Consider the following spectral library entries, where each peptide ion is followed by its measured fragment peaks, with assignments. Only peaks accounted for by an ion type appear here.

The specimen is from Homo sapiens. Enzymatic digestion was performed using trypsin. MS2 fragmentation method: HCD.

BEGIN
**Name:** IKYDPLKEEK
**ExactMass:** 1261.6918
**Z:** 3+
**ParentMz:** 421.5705
mz	Relative intensity	Annotation
129.102	100	y1-H2O
136.075	22	immonium Y
147.113	17	y1
258.144	14	y2-H2O
372.219	28	y6²⁺
533.292	11	y4
575.308	12	y9²⁺
599.313	13	b5-H2O
617.333	4	b5
646.377	6	y5
712.400	2	b6-H2O
743.428	25	y6
858.456	7	y7
1021.518	5	y8
END
Conf.: high, 99%